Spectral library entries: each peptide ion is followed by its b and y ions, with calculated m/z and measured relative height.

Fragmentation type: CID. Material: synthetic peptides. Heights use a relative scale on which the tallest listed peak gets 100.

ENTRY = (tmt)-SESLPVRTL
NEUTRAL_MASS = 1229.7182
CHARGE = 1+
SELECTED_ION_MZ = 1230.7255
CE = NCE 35
389.25: 1 "y3"
446.24: 13 "b2"
533.28: 28 "b3"
585.37: 13 "y5"
646.36: 60 "b4"
698.46: 13 "y6"
743.41: 9 "b5"
785.49: 100 "y7"
842.48: 19 "b6"
914.53: 6 "y8"
998.58: 39 "b7"
1099.63: 74 "b8"
$$$$

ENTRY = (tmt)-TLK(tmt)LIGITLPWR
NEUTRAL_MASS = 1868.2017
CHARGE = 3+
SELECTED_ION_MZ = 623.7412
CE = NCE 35
175.12: 1 "y1"
331.22: 6 "b1"
336.70: 8 "y5 2+"
401.28: 35 "b3 2+"
444.30: 25 "b2"
458.25: 89 "y3"
514.37: 100 "b5 2+"
542.88: 34 "b6 2+"
571.34: 8 "y4"
599.42: 40 "b7 2+"
649.94: 64 "b8 2+"
672.38: 16 "y5"
706.49: 48 "b9 2+"
713.46: 14 "y10 2+"
755.01: 8 "b10 2+"
770.00: 18 "y11 2+"
785.47: 9 "y6"
842.49: 59 "y7"
848.05: 15 "b11 2+"
914.64: 1 "b4"
955.57: 16 "y8"
1027.73: 1 "b5"
1068.66: 8 "y9"
1411.97: 1 "b9"
$$$$

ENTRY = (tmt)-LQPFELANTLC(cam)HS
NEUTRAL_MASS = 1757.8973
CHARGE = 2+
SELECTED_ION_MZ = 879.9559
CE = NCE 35
343.25: 27 "b1"
366.16: 2 "y6 2+"
403.14: 32 "y3"
458.22: 2 "y8 2+"
471.31: 71 "b2"
516.22: 10 "y4"
568.37: 2 "b3"
596.28: 3 "y10 2+"
617.27: 18 "y5"
644.80: 5 "y11 2+"
708.83: 5 "y12 2+"
715.43: 21 "b4"
731.31: 26 "y6"
802.35: 31 "y7"
827.43: 100 "b12 2+"
844.48: 73 "b5"
915.44: 19 "y8"
957.56: 44 "b6"
1028.60: 53 "b7"
1044.48: 7 "y9"
1142.64: 31 "b8"
1191.55: 3 "y10"
1243.69: 27 "b9"
1288.60: 46 "y11"
1356.77: 57 "b10"
1416.66: 4 "y12"
1516.80: 63 "b11"
$$$$

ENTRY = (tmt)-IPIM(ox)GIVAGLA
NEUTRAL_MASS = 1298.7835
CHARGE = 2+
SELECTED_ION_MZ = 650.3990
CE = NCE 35
331.20: 17 "y4"
343.25: 83 "b1"
600.37: 50 "y7"
870.53: 33 "b6"
957.54: 100 "y10"
969.60: 50 "b7"
1040.64: 33 "b8"
1097.66: 33 "b9"
$$$$

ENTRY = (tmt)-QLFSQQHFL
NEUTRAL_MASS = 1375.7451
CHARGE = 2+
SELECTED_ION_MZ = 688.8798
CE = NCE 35
279.17: 2 "y2"
358.23: 3 "b1"
380.19: 1 "y6 2+"
416.23: 8 "y3"
471.31: 5 "b2"
510.27: 2 "y8 2+"
544.29: 4 "y4"
549.80: 100 "b7 2+"
618.38: 10 "b3"
623.33: 81 "b8 2+"
672.35: 2 "y5"
705.41: 4 "b4"
759.38: 3 "y6"
833.47: 10 "b5"
906.45: 2 "y7"
961.53: 48 "b6"
1019.53: 2 "y8"
1098.59: 4 "b7"
$$$$

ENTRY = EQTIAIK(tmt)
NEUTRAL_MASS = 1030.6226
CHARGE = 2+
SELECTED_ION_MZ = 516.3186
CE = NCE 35
258.11: 5 "b2"
359.16: 5 "b3"
376.28: 100 "y1"
387.77: 3 "y5 2+"
472.24: 12 "b4"
489.36: 59 "y2"
543.28: 10 "b5"
560.40: 84 "y3"
656.36: 16 "b6"
673.48: 10 "y4"
774.53: 12 "y5"
$$$$

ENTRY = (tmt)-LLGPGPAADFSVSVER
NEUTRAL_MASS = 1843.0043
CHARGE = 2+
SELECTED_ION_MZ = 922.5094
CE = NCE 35
343.25: 32 "b1"
403.23: 1 "y3"
456.34: 41 "b2"
490.26: 6 "y4"
513.36: 38 "b3"
589.33: 4 "y5"
610.41: 2 "b4"
666.33: 8 "y13 2+"
667.43: 17 "b5"
676.36: 5 "y6"
694.84: 3 "y14 2+"
751.39: 3 "y15 2+"
823.43: 100 "y7"
835.52: 9 "b7"
906.56: 9 "b8"
938.46: 9 "y8"
1009.49: 11 "y9"
1021.59: 75 "b9"
1080.53: 3 "y10"
1168.66: 6 "b10"
1177.58: 28 "y11"
1234.61: 14 "y12"
1255.69: 6 "b11"
1331.66: 72 "y13"
1354.76: 9 "b12"
1388.68: 80 "y14"
1441.79: 3 "b13"
1501.76: 46 "y15"
1540.86: 3 "b14"
1669.90: 14 "b15"
$$$$